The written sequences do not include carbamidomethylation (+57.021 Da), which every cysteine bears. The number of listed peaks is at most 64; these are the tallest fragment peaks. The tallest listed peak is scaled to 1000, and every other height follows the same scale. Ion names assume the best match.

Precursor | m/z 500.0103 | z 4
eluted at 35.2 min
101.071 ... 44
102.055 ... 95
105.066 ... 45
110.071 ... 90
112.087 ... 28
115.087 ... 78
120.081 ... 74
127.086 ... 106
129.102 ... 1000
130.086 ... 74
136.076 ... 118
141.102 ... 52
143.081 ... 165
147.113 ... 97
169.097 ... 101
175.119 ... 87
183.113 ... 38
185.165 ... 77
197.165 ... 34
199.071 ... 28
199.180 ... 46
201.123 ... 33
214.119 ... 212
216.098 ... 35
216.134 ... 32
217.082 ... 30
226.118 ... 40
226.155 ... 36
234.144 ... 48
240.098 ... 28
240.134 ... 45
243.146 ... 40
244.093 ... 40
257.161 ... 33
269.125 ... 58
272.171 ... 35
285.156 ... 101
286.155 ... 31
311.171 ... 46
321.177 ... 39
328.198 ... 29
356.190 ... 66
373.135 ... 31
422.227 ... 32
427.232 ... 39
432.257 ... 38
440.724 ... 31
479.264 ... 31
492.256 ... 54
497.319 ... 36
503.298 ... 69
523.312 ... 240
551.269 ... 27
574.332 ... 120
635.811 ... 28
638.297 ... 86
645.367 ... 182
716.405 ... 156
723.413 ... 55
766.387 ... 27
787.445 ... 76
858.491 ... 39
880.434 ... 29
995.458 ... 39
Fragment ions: 129.102 is y1-H2O, 147.113 is y1, 102.055 is Imm-E, 638.297 is y6, 130.086 is y1-NH3, 120.081 is Imm-F, 234.144 is y2, 995.458 is y9, 321.177 is y3, 226.155 is b4-H2O^2, 422.227 is y4, 216.134 is y2-H2O, 440.724 is y8^2, 880.434 is y8, 635.811 is y11^2, 551.269 is y5, 766.387 is y7
First choice: IKINEEFKN(+0.98)NKSETSSK (prob. 85%)
Modifications: deamidation on N9
Elemental formula: C85H141N23O32
Backbone bonds with an ion: 10 of 16
Measured neutral mass: 1996.012 Da
Residues whose order the peaks leave open: I1-E6, F7-K8

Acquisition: Derived from Homo sapiens. Digestion enzyme: trypsin. The method of fragmentation was HCD.